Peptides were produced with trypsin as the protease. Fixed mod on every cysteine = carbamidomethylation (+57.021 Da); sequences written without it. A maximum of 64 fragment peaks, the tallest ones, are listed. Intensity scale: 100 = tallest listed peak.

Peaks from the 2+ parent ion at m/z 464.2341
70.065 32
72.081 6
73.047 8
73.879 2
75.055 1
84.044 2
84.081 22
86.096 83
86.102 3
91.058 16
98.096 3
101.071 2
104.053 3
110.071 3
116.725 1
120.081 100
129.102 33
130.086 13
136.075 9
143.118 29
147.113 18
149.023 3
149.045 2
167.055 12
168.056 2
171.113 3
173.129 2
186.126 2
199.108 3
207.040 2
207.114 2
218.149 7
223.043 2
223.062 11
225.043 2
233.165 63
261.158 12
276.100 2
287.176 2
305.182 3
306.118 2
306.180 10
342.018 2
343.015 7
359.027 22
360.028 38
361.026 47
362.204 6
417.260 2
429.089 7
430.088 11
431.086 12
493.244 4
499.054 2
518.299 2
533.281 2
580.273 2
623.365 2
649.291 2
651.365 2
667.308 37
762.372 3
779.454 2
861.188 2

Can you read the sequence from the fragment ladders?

Given a precursor m/z of 464.2341 and a charge of 2+, the neutral mass equals 926.454 Da.

y ladder, read from the C-terminal end, beginning with water plus a proton (19.018):
y1 147.113: +128.095 = K
y2 218.149: +71.036 = A
y3 305.182: +87.033 = S
y4 362.204: +57.022 = G
y5 493.244: +131.040 = M
y6 580.273: +87.029 = S
y7 667.308: +87.035 = S
From the last y ion up to MH+: 260.15 = a gap that may be F + L/I (this step gives no order)

Putting the steps together: <260.15>SSMGSAK. This is not a full sequence.

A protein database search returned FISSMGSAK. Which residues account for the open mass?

260.15 Da is FI, whose residues add up to 260.152.
Its calculated mass is 926.453 Da, and the precursor gives 926.454.

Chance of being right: 99%
Peaks accounted for: 120.081 imm(F), 86.096 imm(L/I), 233.165 a2+, 667.308 y7+, 129.102 y1-H2O+, 84.081 imm(K-NH3), 147.113 y1+, 130.086 y1-NH3+, 261.158 b2+, 218.149 y2+, 362.204 y4+, 493.244 y5+, 104.053 imm(M), 305.182 y3+, 580.273 y6+, 649.291 y7-H2O+, 276.100 internal-SMG